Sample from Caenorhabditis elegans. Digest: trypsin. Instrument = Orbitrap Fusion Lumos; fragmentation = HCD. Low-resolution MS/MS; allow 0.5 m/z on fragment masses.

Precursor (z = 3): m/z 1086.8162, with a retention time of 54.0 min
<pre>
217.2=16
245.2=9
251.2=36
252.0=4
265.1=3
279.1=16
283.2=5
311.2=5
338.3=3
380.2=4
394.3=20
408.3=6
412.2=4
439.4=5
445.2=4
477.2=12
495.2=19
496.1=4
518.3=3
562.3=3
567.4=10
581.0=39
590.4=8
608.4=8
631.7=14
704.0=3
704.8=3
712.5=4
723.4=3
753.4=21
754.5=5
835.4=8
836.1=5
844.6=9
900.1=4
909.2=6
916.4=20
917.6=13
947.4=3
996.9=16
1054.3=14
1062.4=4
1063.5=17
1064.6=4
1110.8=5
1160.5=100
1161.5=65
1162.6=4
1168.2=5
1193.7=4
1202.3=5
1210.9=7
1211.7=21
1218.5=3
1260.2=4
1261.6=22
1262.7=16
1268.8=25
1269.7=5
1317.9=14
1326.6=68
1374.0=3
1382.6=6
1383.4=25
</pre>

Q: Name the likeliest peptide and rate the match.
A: DYDTLDDSNIDRYTFYTPFYWQTYR
Confidence: near certain

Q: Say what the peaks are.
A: {"251.2": "a2", "279.1": "b2", "338.3": "y2", "394.3": "b3", "439.4": "y3", "477.2": "b4-H2O", "495.2": "b4", "496.1": "b4 13C", "567.4": "y4", "581.0": "y8++", "608.4": "b5", "631.7": "y9++", "712.5": "b12++", "723.4": "b6", "753.4": "y5", "754.5": "y5 13C", "835.4": "b14-H2O++", "844.6": "b14++", "916.4": "y6", "917.6": "y6 13C", "996.9": "y14++", "1054.3": "y15++", "1063.5": "y7", "1064.6": "y7 13C", "1110.8": "y16++", "1160.5": "y8", "1161.5": "y8 13C", "1261.6": "y9", "1262.7": "y9 13C", "1268.8": "y19++"}

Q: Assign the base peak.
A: At m/z 1160.5: y8, corresponding to the last 8 residues (PFYWQTYR), charge 1+.

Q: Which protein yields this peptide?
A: Uncharacterized protein (tag-18, Q22508), residues 58 to 82.